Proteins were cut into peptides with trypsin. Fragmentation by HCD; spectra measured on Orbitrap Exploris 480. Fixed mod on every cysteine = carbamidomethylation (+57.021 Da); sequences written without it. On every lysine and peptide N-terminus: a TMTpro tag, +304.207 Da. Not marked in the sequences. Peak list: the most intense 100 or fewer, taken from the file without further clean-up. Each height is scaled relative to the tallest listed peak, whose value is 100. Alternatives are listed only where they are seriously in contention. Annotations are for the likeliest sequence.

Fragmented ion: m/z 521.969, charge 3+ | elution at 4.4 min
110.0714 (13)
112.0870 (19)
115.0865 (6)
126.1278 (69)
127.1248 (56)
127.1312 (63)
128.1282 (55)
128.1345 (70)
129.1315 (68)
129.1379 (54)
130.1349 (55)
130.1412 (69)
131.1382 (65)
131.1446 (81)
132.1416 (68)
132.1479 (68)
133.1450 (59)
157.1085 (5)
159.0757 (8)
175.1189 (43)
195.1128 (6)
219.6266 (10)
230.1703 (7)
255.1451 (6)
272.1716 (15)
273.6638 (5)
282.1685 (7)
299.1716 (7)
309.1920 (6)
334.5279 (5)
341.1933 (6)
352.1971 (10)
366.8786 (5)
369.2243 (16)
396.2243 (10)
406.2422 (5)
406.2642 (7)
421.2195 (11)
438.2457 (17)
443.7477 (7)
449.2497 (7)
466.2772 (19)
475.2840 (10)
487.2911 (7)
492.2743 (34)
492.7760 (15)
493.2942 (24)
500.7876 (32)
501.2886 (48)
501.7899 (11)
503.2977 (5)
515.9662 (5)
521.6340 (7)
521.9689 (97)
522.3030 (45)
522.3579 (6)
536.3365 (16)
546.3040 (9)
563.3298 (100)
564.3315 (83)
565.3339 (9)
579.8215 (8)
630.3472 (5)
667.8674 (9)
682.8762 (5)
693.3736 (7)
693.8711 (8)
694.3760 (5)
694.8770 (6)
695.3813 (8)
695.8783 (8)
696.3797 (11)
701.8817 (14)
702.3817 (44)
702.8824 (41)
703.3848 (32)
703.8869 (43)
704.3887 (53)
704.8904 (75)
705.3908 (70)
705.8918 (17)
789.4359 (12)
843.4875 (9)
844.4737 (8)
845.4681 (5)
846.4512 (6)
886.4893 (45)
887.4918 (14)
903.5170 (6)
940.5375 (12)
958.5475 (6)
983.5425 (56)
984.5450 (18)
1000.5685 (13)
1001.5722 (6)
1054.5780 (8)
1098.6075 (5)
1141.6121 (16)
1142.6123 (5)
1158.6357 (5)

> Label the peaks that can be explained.
y1 (175.1189); y2 (272.1716); y3 (369.2243); y4 (466.2772); y5 (563.3298); y5++ (282.1685); y8 (903.5170); y9 (1000.5685); y9++ (500.7876); y11 (1158.6357); y11++ (579.8215); b1 (406.2642); b2 (493.2942); b7++ (501.2886); y1-H2O (157.1085); y2-NH3 (255.1451); y3-NH3 (352.1971); y4-NH3 (449.2497); y5-NH3 (546.3040); y7-NH3 (789.4359); y8-NH3 (886.4893); y8-NH3++ (443.7477); y10-NH3 (1054.5780); y11-NH3 (1141.6121); b2-H2O (475.2840); a3 (536.3365); precursor-H2O+++ (515.9662); precursor+++ (521.9689); int(SA) (159.0757); int(PP) (195.1128); int(PSR) (341.1933); int(PPSR) (438.2457); immonium R-NH3 (112.0870); reporter ion (126.1278); reporter ion (127.1248); reporter ion (127.1312); reporter ion (128.1282); reporter ion (128.1345); reporter ion (129.1315); reporter ion (129.1379); reporter ion (130.1349); reporter ion (130.1412); reporter ion (131.1382); reporter ion (131.1446); reporter ion (132.1416); reporter ion (132.1479); reporter ion (133.1450); b7++ iso1 (501.7899); precursor+++ iso1 (522.3030); y8-NH3 iso1 (887.4918); y9 iso1 (1001.5722); y11-NH3 iso1 (1142.6123)

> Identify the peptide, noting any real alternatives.
- TSAPPSRPPPPR 0.99